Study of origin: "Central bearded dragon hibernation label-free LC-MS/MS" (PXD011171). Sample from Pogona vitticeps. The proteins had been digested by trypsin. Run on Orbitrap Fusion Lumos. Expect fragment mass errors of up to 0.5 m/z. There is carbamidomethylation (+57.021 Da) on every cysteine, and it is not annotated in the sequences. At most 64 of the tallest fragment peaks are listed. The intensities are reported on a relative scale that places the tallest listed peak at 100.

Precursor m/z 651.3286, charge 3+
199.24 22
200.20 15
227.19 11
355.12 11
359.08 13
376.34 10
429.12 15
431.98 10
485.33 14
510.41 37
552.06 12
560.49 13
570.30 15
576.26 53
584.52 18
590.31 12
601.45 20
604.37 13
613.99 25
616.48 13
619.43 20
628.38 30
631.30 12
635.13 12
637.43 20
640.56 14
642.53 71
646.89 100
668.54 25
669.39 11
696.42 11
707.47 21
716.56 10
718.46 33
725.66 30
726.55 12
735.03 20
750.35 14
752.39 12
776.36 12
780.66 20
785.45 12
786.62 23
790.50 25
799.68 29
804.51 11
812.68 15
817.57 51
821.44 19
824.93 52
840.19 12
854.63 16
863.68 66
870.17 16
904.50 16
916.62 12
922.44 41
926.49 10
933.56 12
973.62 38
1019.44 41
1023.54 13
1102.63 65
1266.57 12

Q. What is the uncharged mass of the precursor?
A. A neutral mass of 1950.964 Da follows from (m/z − 1.00728) × 3.

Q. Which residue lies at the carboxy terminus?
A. Lysine, K.

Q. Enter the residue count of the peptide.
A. The peptide is 16 residues long.

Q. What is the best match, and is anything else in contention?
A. LIKEGKYTPPEHHCDK
Match confidence: 99%

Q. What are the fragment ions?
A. 696.42 [y5+], 922.44 [y7+], 1019.44 [y8+], 510.41 [y8++], 642.53 [y10++], 735.03 [y12++], 799.68 [y13++], 863.68 [y14++], 576.26 [y14+++], 227.19 [b2+], 355.12 [b3+], 933.56 [b8+], 199.24 [a2+], 804.51 [a7+]

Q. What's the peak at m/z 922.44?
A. The m/z 922.44 peak is y7+, meaning the last 7 residues (PEHHCDK), charge 1+.

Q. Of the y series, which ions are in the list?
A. y5, y7, y8, y10, y12, y13 and y14.

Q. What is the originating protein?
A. NADH dehydrogenase [ubiquinone] iron-sulfur protein 5 (NDUFS5, A0A6J0UDM3), residues 86 to 101.